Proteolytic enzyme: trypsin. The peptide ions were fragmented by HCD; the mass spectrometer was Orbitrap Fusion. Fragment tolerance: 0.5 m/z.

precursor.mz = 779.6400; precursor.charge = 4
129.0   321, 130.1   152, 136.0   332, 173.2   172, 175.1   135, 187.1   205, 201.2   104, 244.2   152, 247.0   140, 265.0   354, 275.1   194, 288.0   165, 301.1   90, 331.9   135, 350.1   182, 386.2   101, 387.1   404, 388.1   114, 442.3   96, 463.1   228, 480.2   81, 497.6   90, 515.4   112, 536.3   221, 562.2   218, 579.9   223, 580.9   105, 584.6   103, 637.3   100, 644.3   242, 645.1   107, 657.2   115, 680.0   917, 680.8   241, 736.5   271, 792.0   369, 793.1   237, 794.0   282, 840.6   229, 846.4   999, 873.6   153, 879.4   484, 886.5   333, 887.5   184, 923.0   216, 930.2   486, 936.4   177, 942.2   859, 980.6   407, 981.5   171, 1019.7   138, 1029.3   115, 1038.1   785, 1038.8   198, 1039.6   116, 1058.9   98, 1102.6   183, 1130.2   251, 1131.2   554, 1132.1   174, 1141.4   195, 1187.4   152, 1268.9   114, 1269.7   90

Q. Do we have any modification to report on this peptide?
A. Modifications to report: none.

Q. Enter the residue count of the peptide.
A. 29 residues long.

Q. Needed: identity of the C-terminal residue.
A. That is arginine (R).

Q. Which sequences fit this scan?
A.
- EYGMVYLGKDTSGENIAESLVAEGLASRR: 0.99

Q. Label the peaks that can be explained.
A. 136.0 [imm(Y)], 175.1 [y1], 265.0 [a2], 275.1 [b2-H2O], 350.1 [b3], 463.1 [b4-H2O], 536.3 [y10++], 562.2 [b5-H2O], 680.0 [y13++], 736.5 [y14++], 792.0 [y23+++], 846.4 [y24+++], 879.4 [b16++ or y25+++], 886.5 [y17++], 923.0 [y26+++], 930.2 [y18++], 942.2 [y27+++], 980.6 [y19++], 1038.1 [y20++], 1187.4 [y23++], 1268.9 [y24++]

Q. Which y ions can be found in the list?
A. y1, y10, y13, y14, y17, y18, y19, y20, y23, y24, y26 and y27.

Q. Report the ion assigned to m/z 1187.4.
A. That peak, m/z 1187.4, is y23++: the last 23 residues (LGKDTSGENIAESLVAEGLASRR), charge 2+.

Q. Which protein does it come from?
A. Staphylococcal nuclease domain-containing protein (snd1.S, Q7ZX88), residues 104 to 132; number of other genes with the same peptide: 1.